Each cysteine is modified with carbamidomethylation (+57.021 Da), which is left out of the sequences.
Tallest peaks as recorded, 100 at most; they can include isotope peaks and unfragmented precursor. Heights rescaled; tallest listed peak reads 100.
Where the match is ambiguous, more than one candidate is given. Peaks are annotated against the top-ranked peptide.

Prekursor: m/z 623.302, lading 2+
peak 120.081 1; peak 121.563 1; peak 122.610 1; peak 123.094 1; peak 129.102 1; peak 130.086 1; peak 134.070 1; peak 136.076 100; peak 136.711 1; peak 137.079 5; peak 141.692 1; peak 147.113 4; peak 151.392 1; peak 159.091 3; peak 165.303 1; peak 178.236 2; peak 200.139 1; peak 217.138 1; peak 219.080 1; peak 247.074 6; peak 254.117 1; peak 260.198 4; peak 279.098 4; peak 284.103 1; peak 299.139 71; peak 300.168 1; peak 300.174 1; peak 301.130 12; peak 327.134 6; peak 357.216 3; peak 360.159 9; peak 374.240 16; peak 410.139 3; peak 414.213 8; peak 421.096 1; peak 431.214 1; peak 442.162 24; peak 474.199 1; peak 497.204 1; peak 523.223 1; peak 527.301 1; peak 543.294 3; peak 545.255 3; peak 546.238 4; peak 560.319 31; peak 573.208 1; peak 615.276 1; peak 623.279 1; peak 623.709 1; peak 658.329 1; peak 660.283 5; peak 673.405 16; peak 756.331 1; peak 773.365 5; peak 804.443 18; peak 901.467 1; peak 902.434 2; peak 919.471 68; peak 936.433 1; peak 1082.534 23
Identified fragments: 147.113 y1 +K; 260.198 y2 +I; 374.240 y3 +N; 560.319 y4 +W; 673.405 y5 +I; 804.443 y6 +M; 919.471 y7 +D; 1082.534 y8 +Y; 327.134 b2 +YY; 442.162 b3 +D; 573.208 b4 +M; 129.102 y1-18; 130.086 y1-17; 357.216 y3-17; 543.294 y4-17; 901.467 y7-18; 299.139 a2; 219.080 internal DM-28; 247.074 internal DM; 279.098 internal YD; 300.168 internal IW; 301.130 internal WN; 360.159 internal DMI; 410.139 internal YDM; 414.213 internal IWN; 431.214 internal MIW; 523.223 internal YDMI; 527.301 internal IWNI; 545.255 internal MIWN; 546.238 internal DMIW; 136.076 Imm-Y; 159.091 Imm-W; 137.079 Imm-Y iso1
Possible identities:
1. YYDMIWNIK [0.99]
Modifications: none
Calculated mass: 1244.5900 Da
Order taken from the database: none

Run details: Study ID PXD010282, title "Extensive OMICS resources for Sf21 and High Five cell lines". Organisms in this study: Spodoptera frugiperda and Trichoplusia ni. Experimental condition: strain: High Five; material: cells; extract: tryptic peptides, high pH reversed-phase prefractionated; method: MaxQuant Andromeda peak list, HCD FTMS. Digested with trypsin. Charge deconvolution was applied to those fragments whose charge was readable.